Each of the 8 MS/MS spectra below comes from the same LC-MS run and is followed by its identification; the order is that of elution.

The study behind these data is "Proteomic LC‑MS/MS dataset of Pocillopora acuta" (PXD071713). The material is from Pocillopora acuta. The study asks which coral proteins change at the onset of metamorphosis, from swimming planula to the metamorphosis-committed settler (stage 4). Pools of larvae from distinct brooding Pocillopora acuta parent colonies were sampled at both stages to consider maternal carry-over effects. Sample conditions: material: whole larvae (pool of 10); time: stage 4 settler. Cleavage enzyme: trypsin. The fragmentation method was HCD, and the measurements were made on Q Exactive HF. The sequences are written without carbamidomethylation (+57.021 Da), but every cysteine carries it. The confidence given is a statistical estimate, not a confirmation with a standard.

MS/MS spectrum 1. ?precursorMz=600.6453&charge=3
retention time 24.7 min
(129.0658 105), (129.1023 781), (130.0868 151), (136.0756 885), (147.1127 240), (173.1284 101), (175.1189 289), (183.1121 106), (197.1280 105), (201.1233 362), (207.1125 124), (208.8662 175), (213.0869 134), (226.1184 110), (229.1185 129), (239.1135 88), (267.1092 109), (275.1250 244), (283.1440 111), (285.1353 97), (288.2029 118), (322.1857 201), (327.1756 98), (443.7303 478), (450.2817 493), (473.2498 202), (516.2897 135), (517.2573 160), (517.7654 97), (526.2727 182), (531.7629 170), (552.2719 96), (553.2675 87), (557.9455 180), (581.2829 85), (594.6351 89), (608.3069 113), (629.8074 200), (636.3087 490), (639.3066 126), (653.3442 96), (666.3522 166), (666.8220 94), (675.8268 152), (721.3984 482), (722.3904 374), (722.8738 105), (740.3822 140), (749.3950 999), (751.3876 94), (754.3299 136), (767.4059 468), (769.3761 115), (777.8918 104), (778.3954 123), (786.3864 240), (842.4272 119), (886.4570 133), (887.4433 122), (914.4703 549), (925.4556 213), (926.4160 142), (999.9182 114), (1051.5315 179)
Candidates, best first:
#1 RASSAYIHFTTDFRK | 99%
Bond coverage: 8 of 14
Peak identities:
(129.0658 105) <?>, (129.1023 781) <y1-H2O>, (130.0868 151) <y1-NH3>, (136.0756 885) <imm. Y>, (147.1127 240) <y1>, (173.1284 101) <?>, (175.1189 289) <?>, (183.1121 106) <?>, (197.1280 105) <?>, (201.1233 362) <?>, (207.1125 124) <?>, (208.8662 175) <?>, (213.0869 134) <?>, (226.1184 110) <?>, (229.1185 129) <?>, (239.1135 88) <?>, (267.1092 109) <?>, (275.1250 244) <?>, (283.1440 111) <?>, (285.1353 97) <HF internal>, (288.2029 118) <?>, (322.1857 201) <?>, (327.1756 98) <?>, (443.7303 478) <b8++>, (450.2817 493) <y3>, (473.2498 202) <b5>, (516.2897 135) <?>, (517.2573 160) <b9++>, (517.7654 97) <?>, (526.2727 182) <y8++>, (531.7629 170) <?>, (552.2719 96) <?>, (553.2675 87) <?>, (557.9455 180) <?>, (581.2829 85) <?>, (594.6351 89) <parent-H2O+++>, (608.3069 113) <?>, (629.8074 200) <?>, (636.3087 490) <b6>, (639.3066 126) <?>, (653.3442 96) <?>, (666.3522 166) <y5>, (666.8220 94) <b12-H2O++>, (675.8268 152) <b12++>, (721.3984 482) <a7>, (722.3904 374) <?>, (722.8738 105) <?>, (740.3822 140) <?>, (749.3950 999) <b7>, (751.3876 94) <?>, (754.3299 136) <?>, (767.4059 468) <y6>, (769.3761 115) <?>, (777.8918 104) <y13-H2O++>, (778.3954 123) <y13-H2O++ isotope>, (786.3864 240) <?>, (842.4272 119) <?>, (886.4570 133) <b8>, (887.4433 122) <?>, (914.4703 549) <y7>, (925.4556 213) <?>, (926.4160 142) <?>, (999.9182 114) <?>, (1051.5315 179) <y8>

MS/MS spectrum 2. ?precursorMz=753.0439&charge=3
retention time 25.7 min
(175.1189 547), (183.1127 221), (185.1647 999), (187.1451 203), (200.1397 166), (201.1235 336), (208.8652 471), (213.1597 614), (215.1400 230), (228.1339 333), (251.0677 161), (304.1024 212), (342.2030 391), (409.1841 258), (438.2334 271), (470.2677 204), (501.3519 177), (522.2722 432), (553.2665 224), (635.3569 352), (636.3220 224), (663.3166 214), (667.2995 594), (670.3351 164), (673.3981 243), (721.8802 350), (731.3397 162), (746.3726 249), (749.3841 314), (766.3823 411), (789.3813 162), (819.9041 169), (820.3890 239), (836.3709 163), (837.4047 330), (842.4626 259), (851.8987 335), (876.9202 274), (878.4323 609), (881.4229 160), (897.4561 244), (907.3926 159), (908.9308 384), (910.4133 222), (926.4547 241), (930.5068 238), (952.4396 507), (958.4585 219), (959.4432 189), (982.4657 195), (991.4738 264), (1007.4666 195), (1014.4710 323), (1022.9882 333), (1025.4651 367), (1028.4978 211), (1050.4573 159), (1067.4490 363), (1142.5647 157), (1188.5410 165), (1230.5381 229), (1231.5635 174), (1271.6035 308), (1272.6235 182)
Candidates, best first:
#1 VIEVNGM(+15.99)NIENMSHGDVVKR | 85%
Bond coverage: 9 of 19
Peak identities:
(175.1189 547) <y1>, (183.1127 221) <?>, (185.1647 999) <a2>, (187.1451 203) <?>, (200.1397 166) <?>, (201.1235 336) <?>, (208.8652 471) <?>, (213.1597 614) <b2>, (215.1400 230) <?>, (228.1339 333) <?>, (251.0677 161) <?>, (304.1024 212) <?>, (342.2030 391) <b3>, (409.1841 258) <HGDV internal>, (438.2334 271) <?>, (470.2677 204) <?>, (501.3519 177) <y4>, (522.2722 432) <?>, (553.2665 224) <?>, (635.3569 352) <?>, (636.3220 224) <y11++>, (663.3166 214) <?>, (667.2995 594) <?>, (670.3351 164) <?>, (673.3981 243) <y6>, (721.8802 350) <?>, (731.3397 162) <?>, (746.3726 249) <?>, (749.3841 314) <?>, (766.3823 411) <?>, (789.3813 162) <?>, (819.9041 169) <y15-CH4SO++>, (820.3890 239) <?>, (836.3709 163) <?>, (837.4047 330) <?>, (842.4626 259) <?>, (851.8987 335) <y15++>, (876.9202 274) <y16-CH4SO++>, (878.4323 609) <?>, (881.4229 160) <?>, (897.4561 244) <?>, (907.3926 159) <?>, (908.9308 384) <y16++>, (910.4133 222) <?>, (926.4547 241) <y17-CH4SO++>, (930.5068 238) <?>, (952.4396 507) <?>, (958.4585 219) <y17++>, (959.4432 189) <?>, (982.4657 195) <?>, (991.4738 264) <?>, (1007.4666 195) <?>, (1014.4710 323) <y18-NH3++>, (1022.9882 333) <y18++>, (1025.4651 367) <?>, (1028.4978 211) <?>, (1050.4573 159) <?>, (1067.4490 363) <?>, (1142.5647 157) <y10>, (1188.5410 165) <?>, (1230.5381 229) <?>, (1231.5635 174) <?>, (1271.6035 308) <y11>, (1272.6235 182) <?>

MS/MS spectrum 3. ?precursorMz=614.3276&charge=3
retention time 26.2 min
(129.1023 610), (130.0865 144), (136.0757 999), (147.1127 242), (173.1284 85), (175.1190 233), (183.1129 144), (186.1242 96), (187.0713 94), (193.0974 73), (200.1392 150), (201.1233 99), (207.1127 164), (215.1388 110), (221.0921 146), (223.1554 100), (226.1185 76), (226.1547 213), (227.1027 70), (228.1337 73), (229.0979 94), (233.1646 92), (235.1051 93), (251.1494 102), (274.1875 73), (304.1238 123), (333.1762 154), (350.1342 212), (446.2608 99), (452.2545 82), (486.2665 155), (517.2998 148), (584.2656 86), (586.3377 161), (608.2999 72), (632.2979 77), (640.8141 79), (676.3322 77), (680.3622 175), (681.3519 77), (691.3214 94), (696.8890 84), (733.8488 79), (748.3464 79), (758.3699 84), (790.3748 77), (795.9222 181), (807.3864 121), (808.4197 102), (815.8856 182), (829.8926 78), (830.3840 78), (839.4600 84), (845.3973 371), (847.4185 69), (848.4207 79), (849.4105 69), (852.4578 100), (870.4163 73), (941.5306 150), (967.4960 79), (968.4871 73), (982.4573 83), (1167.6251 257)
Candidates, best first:
#1 YGEVPKPEPAEGEVLVK | 90%
Bond coverage: 7 of 16
Peak identities:
(129.1023 610) <y1-H2O>, (130.0865 144) <y1-NH3>, (136.0757 999) <imm. Y>, (147.1127 242) <y1>, (173.1284 85) <?>, (175.1190 233) <?>, (183.1129 144) <?>, (186.1242 96) <?>, (187.0713 94) <?>, (193.0974 73) <a2>, (200.1392 150) <?>, (201.1233 99) <?>, (207.1127 164) <?>, (215.1388 110) <?>, (221.0921 146) <b2>, (223.1554 100) <?>, (226.1185 76) <?>, (226.1547 213) <?>, (227.1027 70) <?>, (228.1337 73) <?>, (229.0979 94) <?>, (233.1646 92) <?>, (235.1051 93) <?>, (251.1494 102) <?>, (274.1875 73) <?>, (304.1238 123) <?>, (333.1762 154) <?>, (350.1342 212) <b3>, (446.2608 99) <?>, (452.2545 82) <?>, (486.2665 155) <?>, (517.2998 148) <?>, (584.2656 86) <?>, (586.3377 161) <?>, (608.2999 72) <?>, (632.2979 77) <?>, (640.8141 79) <?>, (676.3322 77) <?>, (680.3622 175) <?>, (681.3519 77) <?>, (691.3214 94) <?>, (696.8890 84) <y13++>, (733.8488 79) <?>, (748.3464 79) <?>, (758.3699 84) <?>, (790.3748 77) <?>, (795.9222 181) <?>, (807.3864 121) <?>, (808.4197 102) <?>, (815.8856 182) <?>, (829.8926 78) <?>, (830.3840 78) <?>, (839.4600 84) <y16++>, (845.3973 371) <?>, (847.4185 69) <?>, (848.4207 79) <?>, (849.4105 69) <?>, (852.4578 100) <?>, (870.4163 73) <?>, (941.5306 150) <y9>, (967.4960 79) <?>, (968.4871 73) <?>, (982.4573 83) <?>, (1167.6251 257) <y11>

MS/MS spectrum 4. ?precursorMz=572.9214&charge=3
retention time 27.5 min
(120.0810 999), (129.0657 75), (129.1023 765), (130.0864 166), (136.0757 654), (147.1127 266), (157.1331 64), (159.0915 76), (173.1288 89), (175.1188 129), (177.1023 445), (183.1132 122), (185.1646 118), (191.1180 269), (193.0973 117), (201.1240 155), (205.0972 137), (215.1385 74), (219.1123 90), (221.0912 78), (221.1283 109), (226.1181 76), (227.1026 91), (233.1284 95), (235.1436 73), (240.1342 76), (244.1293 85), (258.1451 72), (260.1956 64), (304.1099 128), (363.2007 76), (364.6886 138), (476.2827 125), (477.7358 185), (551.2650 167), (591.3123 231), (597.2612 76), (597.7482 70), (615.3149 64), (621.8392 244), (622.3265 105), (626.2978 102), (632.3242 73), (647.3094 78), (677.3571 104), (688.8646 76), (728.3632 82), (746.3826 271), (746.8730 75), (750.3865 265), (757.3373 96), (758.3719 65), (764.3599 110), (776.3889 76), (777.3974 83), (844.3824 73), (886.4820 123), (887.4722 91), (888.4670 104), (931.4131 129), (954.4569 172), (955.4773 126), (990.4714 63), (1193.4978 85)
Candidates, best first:
#1 GFGYVDFSSHEESQK | 90%
Bond coverage: 6 of 14
Peak identities:
(120.0810 999) <imm. F>, (129.0657 75) <?>, (129.1023 765) <y1-H2O>, (130.0864 166) <y1-NH3>, (136.0757 654) <imm. Y>, (147.1127 266) <y1>, (157.1331 64) <?>, (159.0915 76) <?>, (173.1288 89) <?>, (175.1188 129) <?>, (177.1023 445) <a2>, (183.1132 122) <?>, (185.1646 118) <?>, (191.1180 269) <?>, (193.0973 117) <?>, (201.1240 155) <?>, (205.0972 137) <b2>, (215.1385 74) <?>, (219.1123 90) <?>, (221.0912 78) <?>, (221.1283 109) <?>, (226.1181 76) <?>, (227.1026 91) <?>, (233.1284 95) <?>, (235.1436 73) <?>, (240.1342 76) <?>, (244.1293 85) <?>, (258.1451 72) <y2-NH3>, (260.1956 64) <?>, (304.1099 128) <?>, (363.2007 76) <?>, (364.6886 138) <?>, (476.2827 125) <?>, (477.7358 185) <?>, (551.2650 167) <?>, (591.3123 231) <?>, (597.2612 76) <y10++>, (597.7482 70) <?>, (615.3149 64) <?>, (621.8392 244) <?>, (622.3265 105) <?>, (626.2978 102) <?>, (632.3242 73) <?>, (647.3094 78) <?>, (677.3571 104) <?>, (688.8646 76) <?>, (728.3632 82) <?>, (746.3826 271) <?>, (746.8730 75) <?>, (750.3865 265) <?>, (757.3373 96) <y6>, (758.3719 65) <?>, (764.3599 110) <?>, (776.3889 76) <?>, (777.3974 83) <?>, (844.3824 73) <y7>, (886.4820 123) <?>, (887.4722 91) <?>, (888.4670 104) <?>, (931.4131 129) <y8>, (954.4569 172) <?>, (955.4773 126) <?>, (990.4714 63) <?>, (1193.4978 85) <y10>

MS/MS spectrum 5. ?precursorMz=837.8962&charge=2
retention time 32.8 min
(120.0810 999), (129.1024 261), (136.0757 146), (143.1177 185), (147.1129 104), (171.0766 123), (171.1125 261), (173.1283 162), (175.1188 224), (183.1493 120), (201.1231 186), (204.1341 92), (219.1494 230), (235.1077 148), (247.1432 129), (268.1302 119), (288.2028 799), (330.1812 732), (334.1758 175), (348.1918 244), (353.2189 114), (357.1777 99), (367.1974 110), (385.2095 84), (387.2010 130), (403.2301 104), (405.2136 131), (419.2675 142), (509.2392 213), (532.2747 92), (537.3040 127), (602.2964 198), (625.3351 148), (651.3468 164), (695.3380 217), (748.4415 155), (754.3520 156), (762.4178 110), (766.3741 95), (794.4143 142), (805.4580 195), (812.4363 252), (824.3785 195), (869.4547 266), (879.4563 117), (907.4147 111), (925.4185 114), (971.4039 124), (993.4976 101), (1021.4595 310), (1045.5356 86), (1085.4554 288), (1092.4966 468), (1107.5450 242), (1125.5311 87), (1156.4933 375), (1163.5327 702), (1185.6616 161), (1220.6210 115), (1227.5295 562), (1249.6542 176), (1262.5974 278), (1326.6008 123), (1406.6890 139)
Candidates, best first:
#1 LSFVAANM(+15.99)EYEDIR picked at isotope +1 | 90%
Bond coverage: 11 of 13
Peak identities:
(120.0810 999) <imm. F>, (129.1024 261) <?>, (136.0757 146) <imm. Y>, (143.1177 185) <VA-CO internal>, (147.1129 104) <?>, (171.0766 123) <?>, (171.1125 261) <VA internal>, (173.1283 162) <a2>, (175.1188 224) <y1>, (183.1493 120) <?>, (201.1231 186) <b2>, (204.1341 92) <?>, (219.1494 230) <FV-CO internal>, (235.1077 148) <SF internal>, (247.1432 129) <FV internal>, (268.1302 119) <?>, (288.2028 799) <y2>, (330.1812 732) <b3-H2O>, (334.1758 175) <SFV internal>, (348.1918 244) <b3>, (353.2189 114) <?>, (357.1777 99) <?>, (367.1974 110) <?>, (385.2095 84) <?>, (387.2010 130) <?>, (403.2301 104) <y3>, (405.2136 131) <SFVA internal>, (419.2675 142) <?>, (509.2392 213) <?>, (532.2747 92) <y4>, (537.3040 127) <?>, (602.2964 198) <?>, (625.3351 148) <?>, (651.3468 164) <?>, (695.3380 217) <y5>, (748.4415 155) <?>, (754.3520 156) <?>, (762.4178 110) <?>, (766.3741 95) <?>, (794.4143 142) <?>, (805.4580 195) <?>, (812.4363 252) <?>, (824.3785 195) <y6>, (869.4547 266) <?>, (879.4563 117) <?>, (907.4147 111) <y7-CH4SO>, (925.4185 114) <?>, (971.4039 124) <?>, (993.4976 101) <?>, (1021.4595 310) <y8-CH4SO>, (1045.5356 86) <?>, (1085.4554 288) <y8>, (1092.4966 468) <y9-CH4SO>, (1107.5450 242) <?>, (1125.5311 87) <?>, (1156.4933 375) <y9>, (1163.5327 702) <y10-CH4SO>, (1185.6616 161) <?>, (1220.6210 115) <?>, (1227.5295 562) <y10>, (1249.6542 176) <?>, (1262.5974 278) <y11-CH4SO>, (1326.6008 123) <y11>, (1406.6890 139) <?>

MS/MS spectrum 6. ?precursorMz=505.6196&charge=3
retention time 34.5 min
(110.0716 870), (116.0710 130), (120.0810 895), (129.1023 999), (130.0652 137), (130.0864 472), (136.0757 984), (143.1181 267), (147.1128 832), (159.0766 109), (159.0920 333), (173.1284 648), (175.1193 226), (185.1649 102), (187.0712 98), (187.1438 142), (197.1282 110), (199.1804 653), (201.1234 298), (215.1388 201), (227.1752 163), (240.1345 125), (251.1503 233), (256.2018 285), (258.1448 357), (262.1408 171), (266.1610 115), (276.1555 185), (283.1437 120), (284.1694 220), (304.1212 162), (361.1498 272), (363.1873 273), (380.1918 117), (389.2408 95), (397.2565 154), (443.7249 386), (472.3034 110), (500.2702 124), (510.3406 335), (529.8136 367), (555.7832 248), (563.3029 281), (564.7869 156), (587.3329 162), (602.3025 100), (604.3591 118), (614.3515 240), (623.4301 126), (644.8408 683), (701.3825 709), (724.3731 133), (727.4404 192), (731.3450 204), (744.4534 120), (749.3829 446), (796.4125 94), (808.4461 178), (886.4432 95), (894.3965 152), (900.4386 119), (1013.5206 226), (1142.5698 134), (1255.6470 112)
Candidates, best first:
#1 ILDDDRIIATLEK | 99%
Bond coverage: 8 of 12
Peak identities:
(110.0716 870) <?>, (116.0710 130) <?>, (120.0810 895) <?>, (129.1023 999) <y1-H2O>, (130.0652 137) <?>, (130.0864 472) <y1-NH3>, (136.0757 984) <?>, (143.1181 267) <?>, (147.1128 832) <y1>, (159.0766 109) <?>, (159.0920 333) <?>, (173.1284 648) <?>, (175.1193 226) <?>, (185.1649 102) <?>, (187.0712 98) <?>, (187.1438 142) <?>, (197.1282 110) <?>, (199.1804 653) <a2>, (201.1234 298) <?>, (215.1388 201) <?>, (227.1752 163) <b2>, (240.1345 125) <?>, (251.1503 233) <?>, (256.2018 285) <?>, (258.1448 357) <y2-H2O>, (262.1408 171) <?>, (266.1610 115) <?>, (276.1555 185) <y2>, (283.1437 120) <?>, (284.1694 220) <?>, (304.1212 162) <?>, (361.1498 272) <?>, (363.1873 273) <?>, (380.1918 117) <?>, (389.2408 95) <y3>, (397.2565 154) <?>, (443.7249 386) <?>, (472.3034 110) <y8++>, (500.2702 124) <?>, (510.3406 335) <?>, (529.8136 367) <y9++>, (555.7832 248) <?>, (563.3029 281) <?>, (564.7869 156) <?>, (587.3329 162) <y10++>, (602.3025 100) <?>, (604.3591 118) <?>, (614.3515 240) <?>, (623.4301 126) <?>, (644.8408 683) <y11++>, (701.3825 709) <y12++>, (724.3731 133) <?>, (727.4404 192) <?>, (731.3450 204) <?>, (744.4534 120) <?>, (749.3829 446) <?>, (796.4125 94) <?>, (808.4461 178) <?>, (886.4432 95) <?>, (894.3965 152) <?>, (900.4386 119) <?>, (1013.5206 226) <?>, (1142.5698 134) <?>, (1255.6470 112) <?>

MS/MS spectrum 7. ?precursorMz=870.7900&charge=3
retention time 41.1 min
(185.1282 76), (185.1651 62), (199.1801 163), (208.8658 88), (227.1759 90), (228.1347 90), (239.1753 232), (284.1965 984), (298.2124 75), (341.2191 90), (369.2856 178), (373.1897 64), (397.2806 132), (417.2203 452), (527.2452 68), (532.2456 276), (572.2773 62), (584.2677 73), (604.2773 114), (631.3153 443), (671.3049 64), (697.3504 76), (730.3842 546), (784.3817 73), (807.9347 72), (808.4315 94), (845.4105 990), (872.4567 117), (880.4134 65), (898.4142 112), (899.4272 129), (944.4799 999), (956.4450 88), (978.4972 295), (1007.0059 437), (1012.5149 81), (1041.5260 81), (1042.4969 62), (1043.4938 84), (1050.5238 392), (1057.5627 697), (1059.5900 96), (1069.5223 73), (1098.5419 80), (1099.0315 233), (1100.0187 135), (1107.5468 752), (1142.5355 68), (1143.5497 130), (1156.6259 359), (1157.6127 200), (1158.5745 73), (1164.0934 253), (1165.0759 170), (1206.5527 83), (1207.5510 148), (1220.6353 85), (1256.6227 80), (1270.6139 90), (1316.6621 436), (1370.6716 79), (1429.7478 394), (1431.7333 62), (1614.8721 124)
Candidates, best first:
#1 VALINSGPDEGKLCVIVDVVDQNR | 99%
Bond coverage: 18 of 23
Peak identities:
(185.1282 76) <AL internal>, (185.1651 62) <?>, (199.1801 163) <LI-CO internal>, (208.8658 88) <?>, (227.1759 90) <LI internal>, (228.1347 90) <IN internal>, (239.1753 232) <?>, (284.1965 984) <b3>, (298.2124 75) <ALI internal>, (341.2191 90) <LIN internal>, (369.2856 178) <a4>, (373.1897 64) <LCV internal>, (397.2806 132) <b4>, (417.2203 452) <y3>, (527.2452 68) <PDEGK internal>, (532.2456 276) <y4>, (572.2773 62) <?>, (584.2677 73) <?>, (604.2773 114) <?>, (631.3153 443) <y5>, (671.3049 64) <?>, (697.3504 76) <?>, (730.3842 546) <y6>, (784.3817 73) <?>, (807.9347 72) <y14++>, (808.4315 94) <y14++ isotope>, (845.4105 990) <y7>, (872.4567 117) <y15++>, (880.4134 65) <?>, (898.4142 112) <?>, (899.4272 129) <?>, (944.4799 999) <y8>, (956.4450 88) <?>, (978.4972 295) <y17++>, (1007.0059 437) <y18++>, (1012.5149 81) <?>, (1041.5260 81) <y19-H2O++>, (1042.4969 62) <?>, (1043.4938 84) <?>, (1050.5238 392) <y19++>, (1057.5627 697) <y9>, (1059.5900 96) <?>, (1069.5223 73) <?>, (1098.5419 80) <y20-H2O++>, (1099.0315 233) <y20-NH3++>, (1100.0187 135) <?>, (1107.5468 752) <y20++>, (1142.5355 68) <?>, (1143.5497 130) <?>, (1156.6259 359) <y10>, (1157.6127 200) <?>, (1158.5745 73) <?>, (1164.0934 253) <y21++>, (1165.0759 170) <?>, (1206.5527 83) <?>, (1207.5510 148) <?>, (1220.6353 85) <y22++>, (1256.6227 80) <?>, (1270.6139 90) <?>, (1316.6621 436) <y11>, (1370.6716 79) <?>, (1429.7478 394) <y12>, (1431.7333 62) <?>, (1614.8721 124) <y14>

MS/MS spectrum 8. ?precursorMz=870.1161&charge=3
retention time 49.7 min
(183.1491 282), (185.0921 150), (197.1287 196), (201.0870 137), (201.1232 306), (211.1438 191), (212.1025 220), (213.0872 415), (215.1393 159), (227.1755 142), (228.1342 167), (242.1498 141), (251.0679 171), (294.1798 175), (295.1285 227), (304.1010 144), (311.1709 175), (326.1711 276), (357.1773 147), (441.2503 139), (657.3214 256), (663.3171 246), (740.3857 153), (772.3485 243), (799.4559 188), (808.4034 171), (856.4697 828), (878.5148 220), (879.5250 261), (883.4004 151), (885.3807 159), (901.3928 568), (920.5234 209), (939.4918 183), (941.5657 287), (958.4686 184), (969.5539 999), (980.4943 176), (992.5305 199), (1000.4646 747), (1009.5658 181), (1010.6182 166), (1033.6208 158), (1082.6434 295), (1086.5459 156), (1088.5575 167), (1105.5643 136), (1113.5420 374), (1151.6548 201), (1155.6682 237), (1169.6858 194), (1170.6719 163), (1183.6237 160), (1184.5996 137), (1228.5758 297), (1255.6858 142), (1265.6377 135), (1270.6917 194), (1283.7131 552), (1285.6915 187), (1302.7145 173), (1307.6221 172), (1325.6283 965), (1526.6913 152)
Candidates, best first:
#1 LREIWTGILSNPDIVEDTDFFK | 99%
Bond coverage: 15 of 21
Peak identities:
(183.1491 282) <?>, (185.0921 150) <PD-CO internal>, (197.1287 196) <?>, (201.0870 137) <?>, (201.1232 306) <LS internal>, (211.1438 191) <?>, (212.1025 220) <NP internal>, (213.0872 415) <PD internal>, (215.1393 159) <?>, (227.1755 142) <IL internal>, (228.1342 167) <?>, (242.1498 141) <?>, (251.0679 171) <?>, (294.1798 175) <y2>, (295.1285 227) <?>, (304.1010 144) <?>, (311.1709 175) <?>, (326.1711 276) <PDI internal>, (357.1773 147) <?>, (441.2503 139) <y3>, (657.3214 256) <y5>, (663.3171 246) <y11++>, (740.3857 153) <?>, (772.3485 243) <y6>, (799.4559 188) <b6>, (808.4034 171) <?>, (856.4697 828) <b7>, (878.5148 220) <?>, (879.5250 261) <?>, (883.4004 151) <y7-H2O>, (885.3807 159) <?>, (901.3928 568) <y7>, (920.5234 209) <?>, (939.4918 183) <?>, (941.5657 287) <?>, (958.4686 184) <?>, (969.5539 999) <b8>, (980.4943 176) <?>, (992.5305 199) <?>, (1000.4646 747) <y8>, (1009.5658 181) <?>, (1010.6182 166) <?>, (1033.6208 158) <?>, (1082.6434 295) <b9>, (1086.5459 156) <?>, (1088.5575 167) <?>, (1105.5643 136) <y19++>, (1113.5420 374) <y9>, (1151.6548 201) <b10-H2O>, (1155.6682 237) <?>, (1169.6858 194) <b10>, (1170.6719 163) <?>, (1183.6237 160) <?>, (1184.5996 137) <?>, (1228.5758 297) <y10>, (1255.6858 142) <?>, (1265.6377 135) <?>, (1270.6917 194) <?>, (1283.7131 552) <b11>, (1285.6915 187) <?>, (1302.7145 173) <?>, (1307.6221 172) <y11-H2O>, (1325.6283 965) <y11>, (1526.6913 152) <y13>